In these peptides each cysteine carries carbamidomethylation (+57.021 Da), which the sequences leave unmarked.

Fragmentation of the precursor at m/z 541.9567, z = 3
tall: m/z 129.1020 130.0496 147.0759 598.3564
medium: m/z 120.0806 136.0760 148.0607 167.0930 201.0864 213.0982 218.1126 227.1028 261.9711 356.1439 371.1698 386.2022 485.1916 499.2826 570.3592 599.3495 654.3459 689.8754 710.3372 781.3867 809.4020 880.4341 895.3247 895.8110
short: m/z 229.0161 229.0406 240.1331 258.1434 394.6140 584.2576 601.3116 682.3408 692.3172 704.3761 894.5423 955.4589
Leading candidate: KEQIVPKPEEEVAQ
Assignment confidence: firm, 99%
Elemental formula: C71H118N18O25; Calculated mass: 1622.8516 Da; Mass error: -2.0 ppm; Share of listed intensity explained: 47%; From protein: Large ribosomal subunit protein uL22 (RPL17, P18621); Position in protein: 153-166; Organism: Homo sapiens; Precursor neutral mass: 1622.848 Da; Stretches of unproven order: K1-E2, P6-E11
Ions assigned:
y1 147.08
y1-17 130.05
b5 598.36
y2 218.11
b4 499.28
internal PKPEEE 710.34
y2-17 201.09
a5 570.36
b11^2 654.35
internal PEE 356.14
b3 386.20
b2-18 240.13
internal PEEEV 584.26
b2 258.14

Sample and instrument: Material from Homo sapiens was analysed. Sample details: material: frontal cortex; clinical group: Alzheimer's disease. enzyme=Lys-N. The instrument was Orbitrap Eclipse, and the fragmentation method was HCD.